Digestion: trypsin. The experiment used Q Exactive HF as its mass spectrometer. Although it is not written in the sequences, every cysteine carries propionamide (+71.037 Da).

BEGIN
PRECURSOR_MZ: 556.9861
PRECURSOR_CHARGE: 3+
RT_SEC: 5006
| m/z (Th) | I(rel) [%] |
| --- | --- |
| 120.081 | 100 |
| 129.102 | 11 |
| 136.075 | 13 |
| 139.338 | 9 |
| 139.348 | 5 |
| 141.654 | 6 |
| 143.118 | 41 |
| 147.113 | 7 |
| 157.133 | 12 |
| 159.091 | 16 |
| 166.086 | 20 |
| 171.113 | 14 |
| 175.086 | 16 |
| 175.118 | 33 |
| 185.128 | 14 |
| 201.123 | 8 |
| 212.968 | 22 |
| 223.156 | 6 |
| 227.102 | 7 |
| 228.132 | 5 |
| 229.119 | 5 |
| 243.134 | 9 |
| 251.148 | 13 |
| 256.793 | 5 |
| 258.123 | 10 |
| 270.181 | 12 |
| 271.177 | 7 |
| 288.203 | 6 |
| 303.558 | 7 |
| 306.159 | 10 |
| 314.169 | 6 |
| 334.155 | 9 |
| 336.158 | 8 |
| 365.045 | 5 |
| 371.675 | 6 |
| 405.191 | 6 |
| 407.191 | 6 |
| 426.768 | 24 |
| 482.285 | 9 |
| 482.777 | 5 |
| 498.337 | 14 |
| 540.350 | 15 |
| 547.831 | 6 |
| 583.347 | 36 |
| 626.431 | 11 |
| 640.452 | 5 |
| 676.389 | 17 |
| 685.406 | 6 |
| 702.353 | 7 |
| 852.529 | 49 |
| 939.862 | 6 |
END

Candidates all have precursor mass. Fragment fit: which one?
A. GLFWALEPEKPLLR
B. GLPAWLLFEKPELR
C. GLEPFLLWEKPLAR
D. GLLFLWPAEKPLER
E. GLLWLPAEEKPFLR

A. b and y ions matched: 10 for A, 3 for B, 3 for C, 2 for D and 3 for E.

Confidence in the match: high, 99%
Peak identities: 175.118: y_1 +R | 288.203: y_2 +L | 498.337: y_4 +PL | 626.431: y_5 +K | 852.529: y_7 +PE | 426.768: y_7(2+) | 547.831: y_9(2+) +LE | 583.347: y_10(2+) +A | 676.389: y_11(2+) +W | 171.113: b_2 +GL | 271.177: y_2-17 | 482.285: y_8-18(2+) | 482.777: y_8-17(2+) | 143.118: a_2 | 157.133: int AL-28 | 185.128: int AL | 227.102: int EP | 243.134: int LE | 258.123: int WA | 306.159: int FW-28 | 314.169: int ALE | 334.155: int FW | 405.191: int FWA | 120.081: F immonium | 159.091: W immonium